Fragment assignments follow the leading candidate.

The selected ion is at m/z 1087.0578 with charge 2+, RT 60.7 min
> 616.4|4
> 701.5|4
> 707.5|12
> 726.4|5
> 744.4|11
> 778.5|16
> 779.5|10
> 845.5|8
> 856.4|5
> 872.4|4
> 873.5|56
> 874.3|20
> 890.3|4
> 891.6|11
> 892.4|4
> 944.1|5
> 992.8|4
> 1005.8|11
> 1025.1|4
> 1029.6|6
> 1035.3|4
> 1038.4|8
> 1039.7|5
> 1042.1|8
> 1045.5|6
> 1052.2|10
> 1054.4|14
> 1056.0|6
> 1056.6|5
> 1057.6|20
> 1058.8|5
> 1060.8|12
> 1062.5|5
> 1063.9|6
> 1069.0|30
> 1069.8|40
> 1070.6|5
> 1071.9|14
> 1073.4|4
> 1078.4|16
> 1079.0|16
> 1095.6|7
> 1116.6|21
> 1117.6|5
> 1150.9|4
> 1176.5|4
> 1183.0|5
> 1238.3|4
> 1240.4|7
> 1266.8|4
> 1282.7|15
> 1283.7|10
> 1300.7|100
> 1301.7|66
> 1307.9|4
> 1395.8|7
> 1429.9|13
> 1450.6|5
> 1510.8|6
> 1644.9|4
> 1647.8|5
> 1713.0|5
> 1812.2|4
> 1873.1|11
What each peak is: 616.4 b4 | 707.5 y7 | 726.4 b5-H2O | 744.4 b5 | 778.5 y8 | 779.5 y8 13C | 845.5 a6 | 856.4 b6-NH3 | 873.5 b6 | 874.3 b6 13C | 891.6 y9 | 892.4 y9 13C | 1029.6 a8 | 1057.6 b8 | 1058.8 b8 13C | 1078.4 parent-H2O++ | 1079.0 parent-NH3++ | 1116.6 y11 | 1117.6 y11 13C | 1282.7 b10 | 1300.7 y13 | 1301.7 y13 13C | 1395.8 b11 | 1429.9 y14 | 1644.9 y16 | 1873.1 y18
Proposed sequence: [+229.1629]-ANNSQEPSPQLASSVASTR [secure, 99%]
Chemical formula: C86[13C]4H150N27[15N]O34 | Monoisotopic mass: 2172.0974 Da | Precursor mass error: +1.7 ppm | Explained intensity: 62% | Bonds covered: 9 of 18 | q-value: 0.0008 | Protein match: PDZ and LIM domain protein 5 (PDLIM5, Q96HC4) | Residues: 306-324 | Organism: Homo sapiens

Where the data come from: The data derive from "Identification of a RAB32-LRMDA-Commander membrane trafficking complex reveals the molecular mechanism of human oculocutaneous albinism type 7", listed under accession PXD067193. Sample: Homo sapiens. The sample: material: GFP-trap pulldown from cultured cells; treatment: GFP-trap pull-down; method: TMT 10plex, high-pH fractionated, SPS-MS3, Proteome Discoverer result file. Enzyme used for proteolysis: trypsin. Method used for fragmentation: CID. Fragments were measured at unit resolution, so match them within 0.5 m/z.